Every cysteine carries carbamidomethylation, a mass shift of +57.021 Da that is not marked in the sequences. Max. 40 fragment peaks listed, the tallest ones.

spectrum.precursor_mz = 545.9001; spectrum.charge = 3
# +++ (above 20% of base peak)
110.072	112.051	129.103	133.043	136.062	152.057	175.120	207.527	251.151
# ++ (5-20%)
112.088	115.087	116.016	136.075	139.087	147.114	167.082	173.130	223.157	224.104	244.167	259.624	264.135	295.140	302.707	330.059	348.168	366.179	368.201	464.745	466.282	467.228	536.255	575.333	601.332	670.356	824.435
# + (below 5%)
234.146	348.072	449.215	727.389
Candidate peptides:
* HLDTSCPGS[Phospho]PQAASK - 95%
Modified residues: phosphorylation on S9; Elemental formula: C63H103N20O27PS; Precursor error: +1.5 ppm; Bonds covered: 6 of 14; Order not shown by the fragments: H1-L2, S5-S9, P10-A13
Peak annotations: imm(H) 110.072 | y1-H2O+ 129.103 | imm(C(cam)) 133.043 | y1+ 147.114 | a2+ 223.157 | y2+ 234.146 | b2+ 251.151 | b3-H2O+ 348.168 | b3+ 366.179 | b4-H2O+ 449.215 | b4+ 467.228 | b5-H2O+ 536.255 | y6+ 601.332 | y7-H3PO4+ 670.356 | y9-H3PO4+ 824.435

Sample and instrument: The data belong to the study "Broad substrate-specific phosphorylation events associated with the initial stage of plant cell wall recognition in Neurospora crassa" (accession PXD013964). Source organism: Neurospora crassa. Sample details: strain: FGSC 2489; genotype: wild type; medium: Vogel's salts, pre-grown on 2% sucrose; treatment: D-galacturonic acid + L-rhamnose; dose: 1 mM each; time: 2 minute; extract: IMAC phosphopeptide enrichment. Spectrometer: Q Exactive.